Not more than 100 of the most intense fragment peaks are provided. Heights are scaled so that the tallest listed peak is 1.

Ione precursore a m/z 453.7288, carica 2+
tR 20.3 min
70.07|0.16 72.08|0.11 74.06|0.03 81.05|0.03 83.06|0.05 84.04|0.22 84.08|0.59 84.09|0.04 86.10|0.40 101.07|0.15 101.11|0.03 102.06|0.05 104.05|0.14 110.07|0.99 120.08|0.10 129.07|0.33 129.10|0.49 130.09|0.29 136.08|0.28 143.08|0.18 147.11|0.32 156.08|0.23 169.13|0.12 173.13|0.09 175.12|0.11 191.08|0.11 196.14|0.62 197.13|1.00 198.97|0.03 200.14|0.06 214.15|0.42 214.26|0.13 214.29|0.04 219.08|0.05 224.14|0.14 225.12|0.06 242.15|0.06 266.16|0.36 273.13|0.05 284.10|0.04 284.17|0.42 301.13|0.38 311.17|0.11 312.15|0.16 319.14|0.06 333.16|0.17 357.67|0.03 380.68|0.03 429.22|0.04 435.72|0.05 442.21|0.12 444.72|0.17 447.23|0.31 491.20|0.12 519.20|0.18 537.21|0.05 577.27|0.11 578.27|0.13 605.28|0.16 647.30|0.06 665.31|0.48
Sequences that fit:
1. QISMYHK, probability 99%
Mods: none
Calculated monoisotopic mass: 905.4429 Da
Intensity explained: 67%
Protein match: Uncharacterized protein (DPMN_187128, A0A9D4DMR7)
Location: 286-292
Species: Dreissena polymorpha
Assigned peaks: 110.07: immonium H | 84.08: immonium K-17 | 129.10: y1-18 | 665.31: y5 | 214.15: a2 | 284.17: y2 | 86.10: immonium L/I | 301.13: int. YH | 266.16: y2-18 | 147.11: y1 | 447.23: y3 | 130.09: y1-17 | 136.08: immonium Y | 84.04: immonium Q-17 | 519.20: int. SMYH | 444.72: p-18^2+ | 333.16: y5^2+ | 605.28: b5-18 | 312.15: b3-17 | 101.07: a1 | 224.14: b2-18 | 104.05: immonium M | 578.27: y4 | 442.21: b4-18 | 311.17: b3-18 | 191.08: int. SM-28 | 225.12: b2-17 | 647.30: y5-18 | 242.15: b2 | 273.13: int. YH-28 | 219.08: int. SM | 429.22: y3-18 | 380.68: b6^2+ | 101.11: immonium K

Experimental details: Sample species: Dreissena polymorpha. Cleaved with trypsin. The mass spectrometer used for acquisition was Q Exactive HF.